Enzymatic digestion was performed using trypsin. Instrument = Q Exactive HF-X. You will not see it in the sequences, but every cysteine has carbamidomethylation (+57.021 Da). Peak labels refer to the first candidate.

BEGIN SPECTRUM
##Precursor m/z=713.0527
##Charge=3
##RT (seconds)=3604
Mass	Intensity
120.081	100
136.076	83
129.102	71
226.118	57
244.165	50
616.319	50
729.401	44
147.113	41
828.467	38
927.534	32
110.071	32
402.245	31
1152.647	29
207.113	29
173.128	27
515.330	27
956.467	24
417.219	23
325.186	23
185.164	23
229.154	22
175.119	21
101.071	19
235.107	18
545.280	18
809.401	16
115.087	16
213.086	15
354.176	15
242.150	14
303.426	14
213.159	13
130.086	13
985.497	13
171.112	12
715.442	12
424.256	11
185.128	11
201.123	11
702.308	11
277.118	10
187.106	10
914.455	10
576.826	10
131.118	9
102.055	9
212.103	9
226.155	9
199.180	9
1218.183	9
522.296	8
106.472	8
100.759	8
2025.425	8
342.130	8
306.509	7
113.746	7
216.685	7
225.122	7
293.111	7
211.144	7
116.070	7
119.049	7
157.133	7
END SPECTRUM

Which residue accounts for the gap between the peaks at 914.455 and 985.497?
The gap is 71.042, which matches alanine (A), residue mass 71.037.

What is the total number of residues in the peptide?
The peptide has 21 residues.

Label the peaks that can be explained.
imm Q 101.071
imm E 102.055
y1 175.119
b2-17 225.122
b2 242.150
int. PQV 325.186
y5 417.219
int. PQVV 424.256
y6 545.280
y12^2 576.826
y7 616.319
b6 702.308
y8 729.401
y9 828.467
b8 914.455
y10 927.534
b9 985.497
y12 1152.647

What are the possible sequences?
{"LQAEMEVLAPQVVLAQGGGAR": "99%"}

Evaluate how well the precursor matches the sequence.
Taking 713.0527 as the calculated m/z, the error equals +0.1 ppm.

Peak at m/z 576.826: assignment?
It is y12^2 at m/z 576.826: the last 12 residues (PQVVLAQGGGAR), charge 2+.

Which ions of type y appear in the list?
y1, y5, y6, y7, y8, y9, y10 and y12.

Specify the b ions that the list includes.
b2, b6, b8 and b9.